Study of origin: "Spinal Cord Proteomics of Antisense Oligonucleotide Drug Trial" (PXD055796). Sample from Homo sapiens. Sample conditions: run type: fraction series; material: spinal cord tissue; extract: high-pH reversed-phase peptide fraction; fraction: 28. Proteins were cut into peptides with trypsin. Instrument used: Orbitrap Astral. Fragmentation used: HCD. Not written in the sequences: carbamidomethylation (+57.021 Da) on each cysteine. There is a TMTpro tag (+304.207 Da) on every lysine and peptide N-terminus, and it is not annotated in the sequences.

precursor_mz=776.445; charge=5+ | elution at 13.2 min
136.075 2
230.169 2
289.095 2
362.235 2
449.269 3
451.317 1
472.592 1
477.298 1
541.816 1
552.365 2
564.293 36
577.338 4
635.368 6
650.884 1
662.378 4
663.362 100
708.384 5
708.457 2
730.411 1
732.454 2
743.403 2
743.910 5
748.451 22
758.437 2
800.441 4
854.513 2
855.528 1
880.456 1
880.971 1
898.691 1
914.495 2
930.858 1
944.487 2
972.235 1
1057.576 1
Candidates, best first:
- SKEEAFDAICQLVAGKEPANVGVTK 90%
Formula: C147[13C]28H289N35[15N]8O51S | Matched intensity: 14% | Bond coverage: 12 of 24 | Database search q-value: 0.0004 | Protein match: Tubulin polymerization-promoting protein family member 3 (TPPP3, Q9BW30) | Residues: 91-115 | Organism: Homo sapiens | Neutral mass: 3877.189 Da | Order not fixed by the main ion series: S1-E3, F6-D7, L12-A14, G15-V21, G22-V23
Peak annotations:
y1 451.32
b3++ 477.30
b4++ 541.82
y2 552.37
b5++ 577.34
b7++ 708.38
y4 708.46
b8++ 743.91
b9++ 800.44
y11++ 854.51
b10++ 880.46
b11++ 944.49
b21+++ 1057.58